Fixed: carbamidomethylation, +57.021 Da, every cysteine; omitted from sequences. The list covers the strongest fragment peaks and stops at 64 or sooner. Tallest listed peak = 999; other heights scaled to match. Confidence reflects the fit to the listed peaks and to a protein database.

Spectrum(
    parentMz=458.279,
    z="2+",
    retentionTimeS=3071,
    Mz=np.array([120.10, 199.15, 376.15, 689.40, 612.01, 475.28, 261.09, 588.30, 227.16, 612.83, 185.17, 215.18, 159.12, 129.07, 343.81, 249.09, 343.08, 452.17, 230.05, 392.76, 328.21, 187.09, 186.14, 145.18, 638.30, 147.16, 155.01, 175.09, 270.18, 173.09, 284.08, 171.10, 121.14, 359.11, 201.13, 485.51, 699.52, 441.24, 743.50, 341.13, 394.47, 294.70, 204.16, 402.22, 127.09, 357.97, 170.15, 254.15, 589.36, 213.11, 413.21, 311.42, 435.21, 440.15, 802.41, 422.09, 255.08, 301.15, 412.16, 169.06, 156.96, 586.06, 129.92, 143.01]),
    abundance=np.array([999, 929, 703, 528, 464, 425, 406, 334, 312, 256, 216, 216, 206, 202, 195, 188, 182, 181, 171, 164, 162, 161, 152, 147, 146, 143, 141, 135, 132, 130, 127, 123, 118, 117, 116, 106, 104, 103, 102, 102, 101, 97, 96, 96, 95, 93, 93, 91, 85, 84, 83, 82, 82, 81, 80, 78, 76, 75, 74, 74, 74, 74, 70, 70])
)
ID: LLTLVN[Deamidated]GGK
Estimated confidence: very high, 99%
Modified residues: deamidation on N6; Calculated mass: 914.5437 Da; Share of listed intensity explained: 41%; Bonds covered: 8 of 8; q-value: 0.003
Peak assignments: y(1) (147.16), y(2) (204.16), y(3) (261.09), y(4) (376.15), y(5) (475.28), y(6) (588.30), y(6)++ (294.70), y(7) (689.40), y(8) (802.41), b(2) (227.16), b(3) (328.21), b(4) (441.24), y(1)-H2O (129.07), y(2)-NH3 (187.09), y(4)-NH3 (359.11), a(2) (199.15), y(6) iso1 (589.36)

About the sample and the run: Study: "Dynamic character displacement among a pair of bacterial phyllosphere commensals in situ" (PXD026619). Species in the dataset: Rhizobium sp. Leaf68 and Sphingomonas sp. Leaf257. The protein sample was treated with trypsin for digestion. Fragmentation: HCD; instrument: Orbitrap Fusion. Fragment masses are of low resolution, good to about 0.5 m/z.